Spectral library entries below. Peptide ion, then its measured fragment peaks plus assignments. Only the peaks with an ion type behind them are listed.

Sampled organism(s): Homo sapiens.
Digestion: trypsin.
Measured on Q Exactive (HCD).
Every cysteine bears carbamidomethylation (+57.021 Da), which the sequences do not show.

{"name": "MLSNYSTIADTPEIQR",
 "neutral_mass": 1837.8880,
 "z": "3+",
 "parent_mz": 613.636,
 "mz": [102.055,104.053,136.075,159.076,175.119,187.071,187.144,189.087,197.128,199.107,202.082,209.092,215.139,217.081,217.137,225.123,227.102,243.133,245.131,270.108,288.118,300.155,303.176,321.681,365.144,372.204,416.261,446.206,468.244,545.302,609.269,625.328,642.355,678.286,743.402,779.336,780.328,797.348,840.419,858.429,911.453,929.466,1024.540,1042.551,1125.589,1212.614],
 "relInt": [112,121,143,53,195,77,48,39,146,47,87,39,139,38,502,65,65,46,128,34,42,53,52,369,84,36,149,36,228,138,131,49,1000,51,324,116,62,68,145,411,240,418,54,56,35,43],
 "ann": ["immonium E","immonium M","immonium Y","int AD-CO","y1","int AD","int TI-CO","int ST","int TI-H2O","int TP","int SN","int PE-H2O","int TI","int DT","a2","int EI-H2O","int PE","int EI","b2","int ADT-H2O","int ADT","int IAD","y2","y5 2+","int SNY","y6 2+","y3","b4","int PEIQ","y4","b5","y5-NH3","y5","b6-H2O","y6","b7-H2O","b7-NH3","b7","y7-H2O","y7","y8-H2O","y8","y9-H2O","y9","y10-H2O","y11-H2O"]}
Certainty: 99%

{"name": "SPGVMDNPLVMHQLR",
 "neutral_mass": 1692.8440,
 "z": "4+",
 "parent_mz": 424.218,
 "mz": [104.053,110.071,155.081,157.097,167.081,175.119,183.149,185.092,185.165,203.121,211.144,212.103,213.159,224.102,230.077,231.116,242.113,247.074,254.149,266.125,269.106,277.163,288.202,310.212,313.186,323.170,325.186,331.860,341.181,342.683,368.175,383.703,385.189,392.217,398.250,399.234,416.261,441.252,444.225,448.759,454.211,472.220,497.285,500.216,536.293,553.319,569.238,587.247,603.308,683.275,684.269,684.358,701.288,766.399,783.426,896.510,993.561],
 "relInt": [416,405,227,421,85,187,548,229,197,152,468,131,111,72,73,52,402,57,334,33,84,443,256,203,465,117,215,280,431,338,24,25,124,398,54,78,595,62,23,404,119,143,588,186,60,876,66,220,28,28,53,1000,165,31,870,313,104],
 "ann": ["immonium M","immonium H","int PG","a2","b2-H2O","y1","int PL-CO","b2","int LV-CO","int VM-CO","int PL","int NP","int LV","b3-H2O","int DN","int VM","b3","int MD","int PGV","int HQ","int MH","y4 2+","y2","int PLV","a4","b4-H2O","int NPL","y8 3+","b4","y5 2+","int VMH","y6-NH3 2+","int PGVM","y6 2+","y3-H2O","y3-NH3","y3","int PLVM","a5","y7 2+","b5-H2O","b5","y8 2+","int PGVMD","y4-NH3","y4","b6-H2O","b6","y10-NH3 2+","b7-H2O","b7-NH3","y5","b7","y6-NH3","y6","y7","y8"]}
Certainty: 95%